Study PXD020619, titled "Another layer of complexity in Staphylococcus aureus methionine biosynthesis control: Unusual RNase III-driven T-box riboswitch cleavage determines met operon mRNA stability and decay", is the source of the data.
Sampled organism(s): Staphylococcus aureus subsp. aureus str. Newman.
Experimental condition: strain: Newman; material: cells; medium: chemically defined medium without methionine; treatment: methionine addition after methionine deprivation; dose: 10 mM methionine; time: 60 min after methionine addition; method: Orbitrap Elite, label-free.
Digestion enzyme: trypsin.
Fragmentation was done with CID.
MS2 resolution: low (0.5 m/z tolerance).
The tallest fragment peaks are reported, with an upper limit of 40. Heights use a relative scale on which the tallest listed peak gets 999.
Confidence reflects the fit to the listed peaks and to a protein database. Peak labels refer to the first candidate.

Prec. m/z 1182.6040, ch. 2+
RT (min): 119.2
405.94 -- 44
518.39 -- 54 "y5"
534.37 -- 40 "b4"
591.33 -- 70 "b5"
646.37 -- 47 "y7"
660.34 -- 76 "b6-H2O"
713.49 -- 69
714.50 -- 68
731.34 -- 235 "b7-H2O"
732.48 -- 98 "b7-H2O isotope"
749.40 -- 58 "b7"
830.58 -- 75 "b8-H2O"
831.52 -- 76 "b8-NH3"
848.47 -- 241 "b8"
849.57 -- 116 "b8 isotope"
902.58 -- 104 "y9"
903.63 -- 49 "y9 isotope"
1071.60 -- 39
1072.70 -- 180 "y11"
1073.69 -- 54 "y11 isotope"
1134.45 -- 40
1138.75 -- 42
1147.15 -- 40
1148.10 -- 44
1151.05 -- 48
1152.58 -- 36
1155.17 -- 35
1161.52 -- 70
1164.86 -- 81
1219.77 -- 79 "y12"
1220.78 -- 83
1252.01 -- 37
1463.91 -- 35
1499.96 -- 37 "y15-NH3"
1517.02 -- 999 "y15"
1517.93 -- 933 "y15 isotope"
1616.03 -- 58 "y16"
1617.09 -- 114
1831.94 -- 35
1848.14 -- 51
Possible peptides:
1) (cam)-TFVEGSAVPSLFGIQQGASGQAR [very low, 35%]
Neutral mass: 2363.193 Da